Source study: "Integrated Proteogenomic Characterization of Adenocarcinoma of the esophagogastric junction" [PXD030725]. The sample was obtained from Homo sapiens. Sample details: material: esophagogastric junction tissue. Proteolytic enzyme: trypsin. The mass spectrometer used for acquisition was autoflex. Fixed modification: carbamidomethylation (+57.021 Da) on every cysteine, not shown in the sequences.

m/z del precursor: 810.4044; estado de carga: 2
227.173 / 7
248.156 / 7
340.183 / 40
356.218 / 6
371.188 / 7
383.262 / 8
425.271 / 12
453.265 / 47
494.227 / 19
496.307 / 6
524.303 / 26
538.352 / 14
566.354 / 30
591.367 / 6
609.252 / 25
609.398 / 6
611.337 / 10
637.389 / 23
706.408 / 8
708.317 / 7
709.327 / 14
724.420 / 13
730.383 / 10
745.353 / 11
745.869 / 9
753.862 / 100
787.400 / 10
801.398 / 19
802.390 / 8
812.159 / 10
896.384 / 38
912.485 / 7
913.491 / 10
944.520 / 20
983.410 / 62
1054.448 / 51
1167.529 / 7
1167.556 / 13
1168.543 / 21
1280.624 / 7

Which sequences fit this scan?
IPELLASGMVDN(+0.98)MTK (confidence 0.95)

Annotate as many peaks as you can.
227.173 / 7 internal-LL
248.156 / 7 y2
340.183 / 40 b3
356.218 / 6 internal-ELL
371.188 / 7 unknown
383.262 / 8 unknown
425.271 / 12 a4
453.265 / 47 b4
494.227 / 19 y4
496.307 / 6 unknown
524.303 / 26 internal-PELLA
538.352 / 14 unknown
566.354 / 30 b5
591.367 / 6 unknown
609.252 / 25 y5
609.398 / 6 a6
611.337 / 10 internal-PELLAS
637.389 / 23 b6
706.408 / 8 b7-H2O
708.317 / 7 y6
709.327 / 14 unknown
724.420 / 13 b7
730.383 / 10 unknown
745.353 / 11 y14-NH3^2+
745.869 / 9 unknown
753.862 / 100 y14^2+
787.400 / 10 unknown
801.398 / 19 p-H2O^2+
802.390 / 8 unknown
812.159 / 10 unknown
896.384 / 38 y8
912.485 / 7 b9
913.491 / 10 unknown
944.520 / 20 unknown
983.410 / 62 y9
1054.448 / 51 y10
1167.529 / 7 y11
1167.556 / 13 unknown
1168.543 / 21 unknown
1280.624 / 7 y12